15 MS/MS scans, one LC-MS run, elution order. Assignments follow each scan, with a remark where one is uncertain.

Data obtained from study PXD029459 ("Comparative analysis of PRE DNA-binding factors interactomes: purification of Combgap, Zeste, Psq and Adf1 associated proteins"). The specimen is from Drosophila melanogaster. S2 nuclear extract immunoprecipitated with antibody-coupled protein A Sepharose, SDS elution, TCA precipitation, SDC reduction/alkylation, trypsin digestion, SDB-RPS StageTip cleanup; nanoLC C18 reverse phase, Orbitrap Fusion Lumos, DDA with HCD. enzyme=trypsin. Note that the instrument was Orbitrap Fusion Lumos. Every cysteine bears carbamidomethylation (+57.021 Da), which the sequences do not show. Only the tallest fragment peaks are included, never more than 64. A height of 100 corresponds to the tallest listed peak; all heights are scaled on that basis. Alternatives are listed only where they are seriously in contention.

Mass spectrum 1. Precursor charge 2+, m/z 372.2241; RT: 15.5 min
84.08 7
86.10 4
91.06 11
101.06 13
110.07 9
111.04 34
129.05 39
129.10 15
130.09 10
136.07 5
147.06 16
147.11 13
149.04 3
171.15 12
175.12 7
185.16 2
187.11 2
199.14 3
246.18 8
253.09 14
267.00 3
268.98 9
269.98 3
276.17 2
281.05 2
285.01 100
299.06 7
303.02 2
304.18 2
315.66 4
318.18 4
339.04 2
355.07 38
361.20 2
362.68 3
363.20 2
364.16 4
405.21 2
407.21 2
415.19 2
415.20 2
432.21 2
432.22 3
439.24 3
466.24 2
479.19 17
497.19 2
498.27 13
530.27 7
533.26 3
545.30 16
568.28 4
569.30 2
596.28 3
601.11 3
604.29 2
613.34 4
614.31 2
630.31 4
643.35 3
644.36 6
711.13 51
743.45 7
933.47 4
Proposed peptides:
#1 VVINNGK (90%)
Peak labels:
84.08	imm. K-NH3
86.10	imm. L/I
129.10	y1-H2O
130.09	y1-NH3
147.11	y1
171.15	a2
187.11	y2-NH3
199.14	b2
318.18	y3
415.19	y4-NH3
432.22	y4
545.30	y5
644.36	y6

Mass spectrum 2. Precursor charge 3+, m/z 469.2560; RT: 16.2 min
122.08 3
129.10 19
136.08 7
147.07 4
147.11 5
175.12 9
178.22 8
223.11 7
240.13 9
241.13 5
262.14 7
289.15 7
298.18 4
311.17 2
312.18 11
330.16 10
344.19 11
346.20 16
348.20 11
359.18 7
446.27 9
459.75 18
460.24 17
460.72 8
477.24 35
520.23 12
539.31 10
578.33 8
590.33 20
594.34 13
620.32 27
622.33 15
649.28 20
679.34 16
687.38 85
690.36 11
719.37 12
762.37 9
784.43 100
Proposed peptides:
#1 KHEQVPPISSQR (90%)
Peak labels:
175.12	y1
344.19	y6²⁺
477.24	y4
590.33	y5
594.34	a5
622.33	b5
687.38	y6
719.37	b6
784.43	y7

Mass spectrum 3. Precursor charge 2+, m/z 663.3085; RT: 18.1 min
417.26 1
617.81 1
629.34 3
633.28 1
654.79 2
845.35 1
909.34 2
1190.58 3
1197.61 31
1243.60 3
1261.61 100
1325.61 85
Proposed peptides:
#1 IFRPDM[+15.9949]NM[+15.9949]NR (60%)
Peak labels:
417.26	b3
629.34	b5
654.79	prec-NH3²⁺
909.34	y7
1325.61	prec

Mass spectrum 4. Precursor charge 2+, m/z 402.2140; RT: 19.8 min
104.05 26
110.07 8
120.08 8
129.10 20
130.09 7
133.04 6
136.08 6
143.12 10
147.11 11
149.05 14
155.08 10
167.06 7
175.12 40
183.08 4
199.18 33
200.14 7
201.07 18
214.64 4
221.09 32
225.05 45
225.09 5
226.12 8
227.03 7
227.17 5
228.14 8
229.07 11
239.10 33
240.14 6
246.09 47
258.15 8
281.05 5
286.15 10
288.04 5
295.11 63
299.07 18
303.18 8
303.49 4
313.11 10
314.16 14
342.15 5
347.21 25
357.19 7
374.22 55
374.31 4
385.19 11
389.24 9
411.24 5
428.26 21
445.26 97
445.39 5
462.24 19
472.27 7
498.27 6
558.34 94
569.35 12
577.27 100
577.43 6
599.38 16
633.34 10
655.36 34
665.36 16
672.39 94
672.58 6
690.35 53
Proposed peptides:
#1 MNLAAQR (99%)
Peak labels:
104.05	imm. M
175.12	y1
200.14	NL-CO internal
228.14	NL internal
229.07	b2-NH3
246.09	b2
286.15	y2-NH3
303.18	y2
342.15	b3-NH3
357.19	y3-NH3
374.22	y3
445.26	y4
558.34	y5
655.36	y6-NH3
672.39	y6

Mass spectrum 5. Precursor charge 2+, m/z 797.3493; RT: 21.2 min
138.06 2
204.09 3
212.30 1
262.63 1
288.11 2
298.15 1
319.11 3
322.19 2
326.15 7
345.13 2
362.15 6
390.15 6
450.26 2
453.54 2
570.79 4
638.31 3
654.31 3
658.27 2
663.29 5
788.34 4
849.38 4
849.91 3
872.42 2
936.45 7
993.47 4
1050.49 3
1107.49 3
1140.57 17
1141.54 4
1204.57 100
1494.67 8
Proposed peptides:
#1 M[+15.9949]GGGAPGGGPGGAGM[+15.9949]FQR (90%)
Peak labels:
319.11	b4
326.15	b5-CH4SO
362.15	a5
390.15	b5
450.26	y3
638.31	y14²⁺
654.31	y5
658.27	b9
788.34	prec-H2O²⁺
936.45	y9
993.47	y10
1050.49	y11
1140.57	y13-CH4SO
1204.57	y13

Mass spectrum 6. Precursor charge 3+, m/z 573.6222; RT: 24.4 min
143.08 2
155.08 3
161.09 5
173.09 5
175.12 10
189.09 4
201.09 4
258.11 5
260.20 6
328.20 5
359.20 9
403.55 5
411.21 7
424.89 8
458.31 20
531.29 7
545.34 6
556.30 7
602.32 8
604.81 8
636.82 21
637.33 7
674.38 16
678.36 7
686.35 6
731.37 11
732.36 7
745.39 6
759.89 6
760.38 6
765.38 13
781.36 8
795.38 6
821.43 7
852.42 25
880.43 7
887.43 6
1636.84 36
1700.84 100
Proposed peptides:
#1 EAFVHQSVM[+15.9949]EELKR (99%)
Peak labels:
173.09	a2
175.12	y1
201.09	b2
411.21	y6²⁺
545.34	y4
636.82	y10²⁺
674.38	y5
686.35	y11²⁺
759.89	y12²⁺
781.36	b7-H2O
880.43	b8-H2O

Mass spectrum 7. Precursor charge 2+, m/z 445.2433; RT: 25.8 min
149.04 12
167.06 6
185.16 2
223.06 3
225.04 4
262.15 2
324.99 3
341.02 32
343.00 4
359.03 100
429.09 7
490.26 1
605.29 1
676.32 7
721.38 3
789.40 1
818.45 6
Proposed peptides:
#1 APGAVEAFK (90%)
Peak labels:
721.38	y7
818.45	y8

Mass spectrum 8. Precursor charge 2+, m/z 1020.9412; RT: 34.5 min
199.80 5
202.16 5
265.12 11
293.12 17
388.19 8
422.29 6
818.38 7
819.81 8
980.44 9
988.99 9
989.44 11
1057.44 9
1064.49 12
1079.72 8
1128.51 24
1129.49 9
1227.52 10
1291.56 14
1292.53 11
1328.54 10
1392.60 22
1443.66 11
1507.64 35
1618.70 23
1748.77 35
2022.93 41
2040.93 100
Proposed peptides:
#1 EYLQDTYAM[+15.9949]EDEDFKK (90%)
Peak labels:
265.12	a2
293.12	b2
388.19	b3-H2O
1057.44	y8
1064.49	y9-CH4SO
1291.56	y10
1392.60	y11
1507.64	y12
1748.77	y14

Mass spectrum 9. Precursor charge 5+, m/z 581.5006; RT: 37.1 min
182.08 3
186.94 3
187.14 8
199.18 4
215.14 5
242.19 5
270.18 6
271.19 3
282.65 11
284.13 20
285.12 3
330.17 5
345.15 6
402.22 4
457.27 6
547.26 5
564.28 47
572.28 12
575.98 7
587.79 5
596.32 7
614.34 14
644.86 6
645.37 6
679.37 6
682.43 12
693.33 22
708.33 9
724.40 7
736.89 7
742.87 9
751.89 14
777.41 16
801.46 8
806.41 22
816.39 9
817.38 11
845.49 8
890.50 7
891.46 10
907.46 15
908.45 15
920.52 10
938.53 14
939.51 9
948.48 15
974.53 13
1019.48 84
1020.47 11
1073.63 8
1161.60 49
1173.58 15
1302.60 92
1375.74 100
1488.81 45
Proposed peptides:
#1 HVQHLM[+15.9949]EQPGEIISNTVEYPKPNVK (90%)
Peak labels:
284.13	PGE internal
330.17	TVE internal
457.27	y4
644.86	y11²⁺
679.37	y12-H2O²⁺
682.43	y6
708.33	b12²⁺
801.46	y14²⁺
816.39	b21³⁺
845.49	y7
974.53	y8
1019.48	b8
1302.60	b11
1375.74	y12
1488.81	y13
Apparently also in the isolation window: LKPQEQLTLEPYER/3 at m/z 581.98, with b2 242.19, y4 564.28, b6 724.40, y6 806.41, y7 907.46, b8 938.53

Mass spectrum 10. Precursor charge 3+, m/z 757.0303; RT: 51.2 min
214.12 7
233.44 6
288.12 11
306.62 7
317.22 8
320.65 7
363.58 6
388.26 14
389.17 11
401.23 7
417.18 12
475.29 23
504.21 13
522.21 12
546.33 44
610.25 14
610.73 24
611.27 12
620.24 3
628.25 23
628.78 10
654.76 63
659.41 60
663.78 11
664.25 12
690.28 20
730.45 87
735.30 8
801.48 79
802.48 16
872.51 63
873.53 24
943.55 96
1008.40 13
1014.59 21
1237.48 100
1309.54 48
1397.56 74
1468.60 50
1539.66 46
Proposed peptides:
#1 EGTFSENNM[+15.9949]QTAAAAALASAAVK (99%)
Peak labels:
214.12	AAA internal
288.12	b3
317.22	y3
388.26	y4
417.18	b4-H2O
475.29	y5
504.21	b5-H2O
522.21	b5
546.33	y6
659.41	y7
730.45	y8
801.48	y9
872.51	y10
943.55	y11
1014.59	y12
1237.48	b11-H2O
1397.56	b13
1468.60	b14
1539.66	b15

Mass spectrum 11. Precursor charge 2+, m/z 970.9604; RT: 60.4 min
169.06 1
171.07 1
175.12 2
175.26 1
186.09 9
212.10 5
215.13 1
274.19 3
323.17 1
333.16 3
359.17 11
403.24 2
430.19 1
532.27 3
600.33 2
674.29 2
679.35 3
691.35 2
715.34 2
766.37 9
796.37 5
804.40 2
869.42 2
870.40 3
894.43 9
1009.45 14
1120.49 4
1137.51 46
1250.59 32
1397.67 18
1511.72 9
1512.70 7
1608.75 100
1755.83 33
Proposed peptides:
#1 ANFPNFIQDQSFEEVR (99%)
Peak labels:
169.06	b2-NH3
175.12	y1
186.09	b2
212.10	PN internal
274.19	y2
333.16	b3
359.17	NFP internal
532.27	y4
674.29	b6-NH3
679.35	y5
715.34	PNFIQD internal
766.37	y6
796.37	y13-NH3²⁺
804.40	b7
869.42	y14-H2O²⁺
894.43	y7
1009.45	y8
1120.49	y9-NH3
1137.51	y9
1250.59	y10
1397.67	y11
1511.72	y12
1608.75	y13
1755.83	y14

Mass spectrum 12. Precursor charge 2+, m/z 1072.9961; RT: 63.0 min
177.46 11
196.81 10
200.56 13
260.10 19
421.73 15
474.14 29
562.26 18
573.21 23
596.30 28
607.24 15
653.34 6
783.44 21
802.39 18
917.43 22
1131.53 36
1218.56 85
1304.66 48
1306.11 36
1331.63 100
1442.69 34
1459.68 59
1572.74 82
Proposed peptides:
#1 NEDDVLQLSDVDYLDTYK (90%)
Peak labels:
474.14	b4
573.21	b5
802.39	y6
917.43	y7
1131.53	y9
1218.56	y10
1331.63	y11
1442.69	y12-NH3
1459.68	y12

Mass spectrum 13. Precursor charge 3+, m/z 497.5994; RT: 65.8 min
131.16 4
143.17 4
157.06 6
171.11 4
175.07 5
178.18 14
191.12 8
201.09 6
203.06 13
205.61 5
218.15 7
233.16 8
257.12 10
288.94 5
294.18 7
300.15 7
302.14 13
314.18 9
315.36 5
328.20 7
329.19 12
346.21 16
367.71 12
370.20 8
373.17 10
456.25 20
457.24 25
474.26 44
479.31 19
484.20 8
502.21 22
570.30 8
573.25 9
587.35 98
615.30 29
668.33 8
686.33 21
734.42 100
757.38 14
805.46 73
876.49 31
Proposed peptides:
#1 SDVAELAAFLQQAK (99%)
Peak labels:
171.11	VA internal
175.07	a2
201.09	AE internal
203.06	b2
218.15	y2
257.12	QQ internal
294.18	y5²⁺
300.15	VAE internal
302.14	b3
328.20	y3-H2O
329.19	y3-NH3
346.21	y3
367.71	y6²⁺
373.17	b4
456.25	y4-H2O
457.24	y4-NH3
474.26	y4
484.20	b5-H2O
502.21	b5
587.35	y5
615.30	b6
668.33	b7-H2O
686.33	b7
734.42	y6
757.38	b8
805.46	y7
876.49	y8

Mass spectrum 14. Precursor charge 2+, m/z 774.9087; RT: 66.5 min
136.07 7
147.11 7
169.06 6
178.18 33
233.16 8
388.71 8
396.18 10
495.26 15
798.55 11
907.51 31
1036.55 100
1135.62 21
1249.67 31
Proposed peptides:
#1 EGINVEMAFQVIAK (90%)
Peak labels:
147.11	y1
169.06	b2-H2O
396.18	b4-H2O
495.26	b5-H2O
907.51	y8
1036.55	y9
1135.62	y10
1249.67	y11

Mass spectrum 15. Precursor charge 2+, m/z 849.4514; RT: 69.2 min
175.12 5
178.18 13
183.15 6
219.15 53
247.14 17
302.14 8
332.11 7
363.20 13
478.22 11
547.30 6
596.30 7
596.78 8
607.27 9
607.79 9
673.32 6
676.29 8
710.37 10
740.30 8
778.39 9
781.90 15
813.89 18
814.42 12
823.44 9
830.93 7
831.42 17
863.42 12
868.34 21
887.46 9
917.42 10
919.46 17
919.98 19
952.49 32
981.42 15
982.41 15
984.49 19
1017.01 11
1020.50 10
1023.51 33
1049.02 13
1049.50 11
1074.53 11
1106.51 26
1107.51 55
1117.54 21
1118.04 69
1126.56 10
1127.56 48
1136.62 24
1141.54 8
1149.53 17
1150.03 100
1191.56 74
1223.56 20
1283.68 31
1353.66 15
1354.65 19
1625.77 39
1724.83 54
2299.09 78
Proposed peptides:
#1 ETALFLAELYMQLR (90%)
Peak labels:
175.12	y1
302.14	b3
547.30	y4
710.37	y5
823.44	y6
952.49	y7
1023.51	y8
1136.62	y9
1283.68	y10